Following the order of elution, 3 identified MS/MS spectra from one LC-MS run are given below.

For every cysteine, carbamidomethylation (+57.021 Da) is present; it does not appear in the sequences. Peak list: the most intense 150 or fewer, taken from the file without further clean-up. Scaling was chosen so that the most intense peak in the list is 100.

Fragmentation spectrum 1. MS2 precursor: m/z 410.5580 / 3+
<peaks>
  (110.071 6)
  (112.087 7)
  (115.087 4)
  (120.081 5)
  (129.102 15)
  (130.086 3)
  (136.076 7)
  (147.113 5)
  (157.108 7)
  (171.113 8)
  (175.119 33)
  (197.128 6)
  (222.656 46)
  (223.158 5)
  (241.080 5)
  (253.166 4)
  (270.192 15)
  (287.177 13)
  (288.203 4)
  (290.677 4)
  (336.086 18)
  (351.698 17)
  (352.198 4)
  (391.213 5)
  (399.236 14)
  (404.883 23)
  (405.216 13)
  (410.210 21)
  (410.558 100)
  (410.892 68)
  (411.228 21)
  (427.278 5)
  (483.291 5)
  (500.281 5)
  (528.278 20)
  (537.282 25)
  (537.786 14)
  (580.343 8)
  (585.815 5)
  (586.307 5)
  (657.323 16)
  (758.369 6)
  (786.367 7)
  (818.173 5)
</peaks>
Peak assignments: y1 +R = 175.119; y3 2+ +LR = 222.656; y4 2+ +E = 287.177; y5 2+ +E = 351.698; y8 2+ +LEE = 537.282; b2 +RL = 270.192; b3 +E = 399.236; b4 +E = 528.278; b5 +E = 657.323; b6 +E = 786.367; y1-H2O = 157.108; y3-NH3 = 427.278; b2-NH3 = 253.166; a4 = 500.281; a6 = 758.369; parent-NH3 3+ = 404.883; parent 3+ = 410.558; imm R-NH3 = 112.087; y3 2+ 13C = 223.158; y5 2+ 13C = 352.198; parent-NH3 3+ 13C = 405.216; parent 3+ 13C = 410.892; parent 3+ 13C2 = 411.228; y8 2+ 13C = 537.786
Proposed sequence: RLEEEELRR
ID confidence: very strong
Calculated mass: 1228.6524 Da
Error: -0.2 ppm
Bonds covered: 7 of 8
Residues whose order the peaks leave open: L7-R8

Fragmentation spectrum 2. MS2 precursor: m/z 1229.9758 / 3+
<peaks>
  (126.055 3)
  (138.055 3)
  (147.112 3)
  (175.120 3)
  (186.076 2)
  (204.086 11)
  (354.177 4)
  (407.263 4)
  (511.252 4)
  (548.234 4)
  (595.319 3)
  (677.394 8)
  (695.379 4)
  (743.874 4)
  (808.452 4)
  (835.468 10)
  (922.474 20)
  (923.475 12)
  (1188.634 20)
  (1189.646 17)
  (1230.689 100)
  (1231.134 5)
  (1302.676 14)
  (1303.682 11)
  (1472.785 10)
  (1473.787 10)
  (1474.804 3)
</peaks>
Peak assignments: y1 +K = 147.112; y3 +FL = 407.263; y6 +GNV = 677.394; y8 +SA = 835.468; y11 +PQQ = 1188.634; y12 +N = 1302.676; y14 +GI = 1472.785; b5 = 548.234; b8 +FKV = 922.474; internal-PQQ = 354.177; internal-PPQTS = 511.252; b8 13C = 923.475; y11 13C = 1189.646; y12 13C = 1303.682; y14 13C = 1473.787
Proposed sequence: FAAEEFKVPPQTSAIITNDGVGINPQQSAGNVFLK
ID confidence: strong
Calculated mass: 3686.8944 Da
Error: +3.0 ppm
Bonds covered: 9 of 34
Residues whose order the peaks leave open: F1-E5, F6-V8, P9-V21, G22-I23, P25-Q27, S28-A29, G30-V32, F33-L34

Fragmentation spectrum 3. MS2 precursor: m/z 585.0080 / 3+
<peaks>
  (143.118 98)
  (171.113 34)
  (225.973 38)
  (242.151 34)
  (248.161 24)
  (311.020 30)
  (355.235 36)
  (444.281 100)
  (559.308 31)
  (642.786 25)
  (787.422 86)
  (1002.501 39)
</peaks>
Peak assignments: y2 +TK = 248.161; y4 +PV = 444.281; y5 +D = 559.308; y7 +DI = 787.422; y9 +SQ = 1002.501; b2 +GI = 171.113; a2 = 143.118; internal-IQ = 242.151; internal-LIQ = 355.235
Proposed sequence: GILIQLISQDIDPVTK
ID confidence: strong
Calculated mass: 1752.0033 Da
Error: -0.6 ppm
Bonds covered: 6 of 15
Residues whose order the peaks leave open: G1-I2, L3-I7, S8-Q9, D10-I11, P13-V14, T15-K16

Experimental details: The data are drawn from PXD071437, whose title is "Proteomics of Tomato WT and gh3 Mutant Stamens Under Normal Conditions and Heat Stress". The sample material stems from Solanum lycopersicum. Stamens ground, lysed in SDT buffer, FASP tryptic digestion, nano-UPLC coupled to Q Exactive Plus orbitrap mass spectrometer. The proteins were cleaved with trypsin.